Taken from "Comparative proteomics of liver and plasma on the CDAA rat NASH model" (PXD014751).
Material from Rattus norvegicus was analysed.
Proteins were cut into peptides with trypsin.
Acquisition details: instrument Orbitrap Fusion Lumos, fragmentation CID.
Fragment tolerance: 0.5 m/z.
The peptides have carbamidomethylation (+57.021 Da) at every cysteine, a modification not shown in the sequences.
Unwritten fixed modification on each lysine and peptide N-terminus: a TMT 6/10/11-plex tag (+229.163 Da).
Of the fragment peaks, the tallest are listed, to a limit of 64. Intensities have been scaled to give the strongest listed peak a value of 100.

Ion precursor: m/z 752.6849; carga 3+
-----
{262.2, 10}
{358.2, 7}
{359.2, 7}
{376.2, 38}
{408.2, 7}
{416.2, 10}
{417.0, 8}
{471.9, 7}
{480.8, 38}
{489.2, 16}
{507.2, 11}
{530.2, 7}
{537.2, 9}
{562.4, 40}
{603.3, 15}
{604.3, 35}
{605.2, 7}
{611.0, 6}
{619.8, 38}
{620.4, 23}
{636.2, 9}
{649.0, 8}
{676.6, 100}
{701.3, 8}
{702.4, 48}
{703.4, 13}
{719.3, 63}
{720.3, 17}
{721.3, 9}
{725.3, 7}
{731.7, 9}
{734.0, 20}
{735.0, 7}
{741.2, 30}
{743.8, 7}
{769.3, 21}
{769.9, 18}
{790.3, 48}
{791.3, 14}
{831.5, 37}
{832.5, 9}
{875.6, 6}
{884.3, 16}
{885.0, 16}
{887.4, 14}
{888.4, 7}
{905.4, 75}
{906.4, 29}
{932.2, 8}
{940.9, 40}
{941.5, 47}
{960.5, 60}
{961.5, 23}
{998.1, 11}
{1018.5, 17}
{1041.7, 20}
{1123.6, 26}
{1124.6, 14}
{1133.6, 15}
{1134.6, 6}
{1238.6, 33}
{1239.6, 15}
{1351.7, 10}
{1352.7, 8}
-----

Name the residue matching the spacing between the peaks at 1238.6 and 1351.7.
The separation is 113.1, consistent with leucine or isoleucine (L/I) at residue mass 113.1.

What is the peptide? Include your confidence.
TSGQVEEYDLDADDINSR (confident, 99%)

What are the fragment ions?
mz,ion
676.6,b10(2+)
905.4,y8
719.3,y6
960.5,b7
790.3,y7
702.4,b5
940.9,b15(2+)
562.4,b8(2+)
376.2,y3
480.8,b7(2+)
619.8,b9(2+)
831.5,b6
604.3,y5
1238.6,b9
906.4,y8 isotope
1123.6,b8
961.5,b7 isotope
1041.7,b17(2+)
734.0,b11(2+)
1018.5,y9
720.3,y6 isotope
489.2,y4
884.3,b14(2+)
1239.6,b9 isotope
1133.6,y10
603.3,b4
887.4,y8-18
1124.6,b8 isotope
791.3,y7 isotope
703.4,b5 isotope
998.1,b16(2+)
1351.7,b10
416.2,b6(2+)
262.2,y2
832.5,b6 isotope
649.0,y11(2+)
701.3,y6-18
1352.7,b10 isotope
932.2,b15-18(2+)
359.2,y3-17
358.2,y3-18
605.2,y5 isotope
1134.6,y10 isotope
875.6,b14-18(2+)
611.0,b9-18(2+)